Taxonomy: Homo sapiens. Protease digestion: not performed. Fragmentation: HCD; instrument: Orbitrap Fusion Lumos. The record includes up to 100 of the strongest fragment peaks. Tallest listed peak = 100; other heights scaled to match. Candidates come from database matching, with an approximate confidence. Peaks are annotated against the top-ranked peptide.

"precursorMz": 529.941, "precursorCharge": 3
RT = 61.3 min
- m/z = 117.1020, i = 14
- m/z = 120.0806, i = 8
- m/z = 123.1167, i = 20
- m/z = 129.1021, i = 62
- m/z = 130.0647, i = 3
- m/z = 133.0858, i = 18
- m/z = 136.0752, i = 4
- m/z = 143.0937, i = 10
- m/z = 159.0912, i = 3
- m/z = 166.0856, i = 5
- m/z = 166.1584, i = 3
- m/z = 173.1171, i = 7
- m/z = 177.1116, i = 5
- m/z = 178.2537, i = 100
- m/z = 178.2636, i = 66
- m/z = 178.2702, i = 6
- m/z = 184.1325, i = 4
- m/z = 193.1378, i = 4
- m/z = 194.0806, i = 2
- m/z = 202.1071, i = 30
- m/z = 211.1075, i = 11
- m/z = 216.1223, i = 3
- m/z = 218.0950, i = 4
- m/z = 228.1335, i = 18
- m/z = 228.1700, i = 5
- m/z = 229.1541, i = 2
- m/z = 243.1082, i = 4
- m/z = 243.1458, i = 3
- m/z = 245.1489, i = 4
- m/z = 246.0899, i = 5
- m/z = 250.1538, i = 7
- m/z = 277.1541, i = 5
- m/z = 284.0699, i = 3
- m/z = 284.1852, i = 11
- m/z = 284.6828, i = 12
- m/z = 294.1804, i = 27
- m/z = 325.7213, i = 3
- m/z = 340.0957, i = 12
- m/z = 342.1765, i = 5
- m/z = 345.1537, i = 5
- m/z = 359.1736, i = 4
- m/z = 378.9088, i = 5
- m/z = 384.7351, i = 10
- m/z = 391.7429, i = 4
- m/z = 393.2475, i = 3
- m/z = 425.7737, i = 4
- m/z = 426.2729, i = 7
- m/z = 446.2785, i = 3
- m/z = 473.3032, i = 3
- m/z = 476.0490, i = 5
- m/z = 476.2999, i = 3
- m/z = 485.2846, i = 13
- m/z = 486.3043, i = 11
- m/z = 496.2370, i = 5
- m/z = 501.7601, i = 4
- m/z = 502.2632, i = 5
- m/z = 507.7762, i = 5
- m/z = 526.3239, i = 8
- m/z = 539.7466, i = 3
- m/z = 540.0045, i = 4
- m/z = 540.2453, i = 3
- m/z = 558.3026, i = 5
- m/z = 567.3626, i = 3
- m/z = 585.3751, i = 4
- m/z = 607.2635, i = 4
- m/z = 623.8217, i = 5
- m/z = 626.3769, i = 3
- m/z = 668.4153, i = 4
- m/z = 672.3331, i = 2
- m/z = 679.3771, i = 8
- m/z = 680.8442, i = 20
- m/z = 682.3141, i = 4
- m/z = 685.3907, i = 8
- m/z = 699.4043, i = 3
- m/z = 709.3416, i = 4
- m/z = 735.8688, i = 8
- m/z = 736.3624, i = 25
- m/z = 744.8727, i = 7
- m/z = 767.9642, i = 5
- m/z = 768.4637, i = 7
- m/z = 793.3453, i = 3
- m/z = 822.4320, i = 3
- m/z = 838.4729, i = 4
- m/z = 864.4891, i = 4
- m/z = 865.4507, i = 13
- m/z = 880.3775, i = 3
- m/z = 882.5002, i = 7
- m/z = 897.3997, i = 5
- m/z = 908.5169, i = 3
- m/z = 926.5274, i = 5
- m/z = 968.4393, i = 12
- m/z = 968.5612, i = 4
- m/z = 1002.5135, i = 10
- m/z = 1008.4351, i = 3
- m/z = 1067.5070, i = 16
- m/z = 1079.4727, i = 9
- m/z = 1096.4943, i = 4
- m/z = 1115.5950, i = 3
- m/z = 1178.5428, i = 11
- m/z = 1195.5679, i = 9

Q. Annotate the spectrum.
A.
mz,ion
166.0856,y1 +F
294.1804,y2 +K
393.2475,y3 +V
679.3771,y6 +SQA
865.4507,y7 +W
1002.5135,y8 +H
501.7601,y8^2
1115.5950,y9 +L
558.3026,y9^2
623.8217,y10^2 +M
680.8442,y11^2 +N
744.8727,y12^2 +Q
228.1335,b2 +VQ
342.1765,b3 +N
1195.5679,b10
277.1541,y2-17
446.2785,y4-18
672.3331,y11-17^2
735.8688,y12-18^2
736.3624,y12-17^2
211.1075,b2-17
1178.5428,b10-17
359.1736,int NML
120.0806,F immonium
159.0912,W immonium
502.2632,y8^2 M+1

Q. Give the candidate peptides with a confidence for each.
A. VQNMLHWSQAVKF
Reliability: high, 99%